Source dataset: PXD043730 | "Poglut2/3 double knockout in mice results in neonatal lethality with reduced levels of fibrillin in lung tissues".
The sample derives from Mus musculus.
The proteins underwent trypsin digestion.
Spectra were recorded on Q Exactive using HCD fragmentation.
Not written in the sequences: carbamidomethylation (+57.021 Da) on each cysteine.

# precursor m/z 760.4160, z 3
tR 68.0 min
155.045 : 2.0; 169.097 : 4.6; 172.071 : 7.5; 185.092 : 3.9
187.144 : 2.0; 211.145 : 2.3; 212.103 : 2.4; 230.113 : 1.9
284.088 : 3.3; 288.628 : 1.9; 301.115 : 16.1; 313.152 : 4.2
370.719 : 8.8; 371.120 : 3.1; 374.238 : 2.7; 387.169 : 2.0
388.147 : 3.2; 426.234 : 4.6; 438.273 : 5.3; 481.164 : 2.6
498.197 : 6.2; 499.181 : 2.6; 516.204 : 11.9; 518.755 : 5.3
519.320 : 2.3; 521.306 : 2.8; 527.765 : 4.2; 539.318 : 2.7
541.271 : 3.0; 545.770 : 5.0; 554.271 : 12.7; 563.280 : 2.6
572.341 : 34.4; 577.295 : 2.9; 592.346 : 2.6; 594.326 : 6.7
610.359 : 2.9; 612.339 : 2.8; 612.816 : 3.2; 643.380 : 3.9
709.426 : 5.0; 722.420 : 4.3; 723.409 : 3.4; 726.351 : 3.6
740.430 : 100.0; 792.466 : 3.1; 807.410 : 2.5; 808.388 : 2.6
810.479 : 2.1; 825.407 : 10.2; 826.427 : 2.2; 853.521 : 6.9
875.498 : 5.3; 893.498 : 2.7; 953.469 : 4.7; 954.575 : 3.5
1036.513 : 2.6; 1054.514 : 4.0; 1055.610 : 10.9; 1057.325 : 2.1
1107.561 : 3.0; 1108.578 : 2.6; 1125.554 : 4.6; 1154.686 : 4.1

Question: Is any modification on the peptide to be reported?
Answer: No, there is none to report.

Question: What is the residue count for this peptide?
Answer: Number of residues: 22.

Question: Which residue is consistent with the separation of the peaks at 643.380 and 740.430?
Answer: The residue matching the gap of 97.050 is proline (P), residue mass 97.053.

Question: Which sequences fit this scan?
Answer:
* NGESQPLVQTAVTTIPAPTNLK (0.99)

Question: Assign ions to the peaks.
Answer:
740.430,y7
572.341,y5
301.115,b3
516.204,b5
1055.610,y10
825.407,b8
370.719,y7 2+
172.071,b2
853.521,y8
594.326,internal PAPTNL
498.197,b5-H2O
438.273,internal QPLV
953.469,b9
1125.554,b11
426.234,internal SQPL
169.097,internal PA
722.420,y7-H2O
313.152,internal SQP
1154.686,y11
1054.514,b10
643.380,y6
726.351,b7
954.575,y9
723.409,y7-NH3
284.088,b3-NH3
388.147,b4
371.120,b4-NH3
1107.561,b11-H2O
610.359,internal PLVQTA
374.238,y3
539.318,internal PLVQT
808.388,b8-NH3
499.181,b5-NH3
1036.513,b10-H2O
807.410,b8-H2O
212.103,internal QT-H2O
211.145,internal PL
155.045,b2-NH3
230.113,internal QT

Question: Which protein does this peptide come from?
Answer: Fibronectin (Q9Z1Z7), residues 25 to 46 (not unique: other genes encoding it, 1).

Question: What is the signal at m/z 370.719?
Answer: At m/z 370.719 the ion is y7 2+, which denotes the last 7 residues (PAPTNLK), charge 2+.

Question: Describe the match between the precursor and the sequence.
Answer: That is an error of +4.1 ppm, since the calculated m/z is 760.4129.